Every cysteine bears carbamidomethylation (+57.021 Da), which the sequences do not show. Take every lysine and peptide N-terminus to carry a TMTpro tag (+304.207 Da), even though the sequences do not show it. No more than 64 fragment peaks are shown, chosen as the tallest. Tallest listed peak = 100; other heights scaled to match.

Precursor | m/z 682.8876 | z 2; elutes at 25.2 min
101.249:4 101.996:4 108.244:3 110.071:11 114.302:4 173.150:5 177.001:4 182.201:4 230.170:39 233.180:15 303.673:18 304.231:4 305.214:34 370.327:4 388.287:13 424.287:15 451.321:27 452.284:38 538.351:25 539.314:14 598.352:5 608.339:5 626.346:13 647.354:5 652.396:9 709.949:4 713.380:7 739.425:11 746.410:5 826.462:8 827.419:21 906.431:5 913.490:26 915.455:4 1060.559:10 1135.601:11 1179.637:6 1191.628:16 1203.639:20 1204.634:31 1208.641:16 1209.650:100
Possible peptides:
* FSSSNSK (high)
Molecular formula: C47[13C]14H99N11[15N]4O19
Theoretical neutral mass: 1363.7593 Da
Precursor mass error: +1.0 ppm
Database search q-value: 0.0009
Observed mass: 1363.761 Da
Matched peaks:
b1 452.284
intact tag 305.214
y1 451.321
y6 913.490
y2 538.351
b5 827.419
a1 424.287
b2 539.314
b3 626.346
y4 739.425
y3 652.396
y5 826.462
b4 713.380
a3 598.352
b3-H2O 608.339

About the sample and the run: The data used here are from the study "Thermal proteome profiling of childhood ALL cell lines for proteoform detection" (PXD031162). Organism of origin: Homo sapiens. The peptides result from digestion with trypsin. Instrument: Q Exactive HF, HCD.